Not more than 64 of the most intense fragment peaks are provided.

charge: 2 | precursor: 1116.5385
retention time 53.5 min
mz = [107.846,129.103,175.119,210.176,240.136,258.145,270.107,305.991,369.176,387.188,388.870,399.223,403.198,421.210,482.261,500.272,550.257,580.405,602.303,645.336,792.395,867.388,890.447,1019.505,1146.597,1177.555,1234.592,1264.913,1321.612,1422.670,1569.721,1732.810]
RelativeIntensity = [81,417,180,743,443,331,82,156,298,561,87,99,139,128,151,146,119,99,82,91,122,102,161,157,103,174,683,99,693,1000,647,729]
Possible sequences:
1. EKEIYFTSGGTEC[Carbamidomethyl]NNTIIR - 0.99
Modified residues: carbamidomethylation on C13 | Chemical formula: C95H150N26O34S | Calculated monoisotopic mass: 2231.0528 Da | Error: +4.3 ppm | Share of listed intensity explained: 72% | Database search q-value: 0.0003 | Precursor neutral mass: 2231.062 Da
Matched peaks: 175.119 -> y1 | 240.136 -> b2-H2O | 258.145 -> b2 | 369.176 -> b3-H2O | 387.188 -> b3 | 482.261 -> b4-H2O | 500.272 -> b4 | 645.336 -> b5-H2O | 792.395 -> b6-H2O | 890.447 -> y7 | 1019.505 -> y8 | 1177.555 -> y10 | 1234.592 -> y11 | 1321.612 -> y12 | 1422.670 -> y13 | 1569.721 -> y14 | 1732.810 -> y15

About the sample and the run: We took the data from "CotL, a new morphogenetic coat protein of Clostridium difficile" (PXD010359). The sample originates from Clostridioides difficile 630. Recorded for this sample: strain: 630; material: spores; extract: total spore proteins, urea 8 M. The digestion used trypsin. Mass spectrometer Q Exactive HF, fragmentation HCD.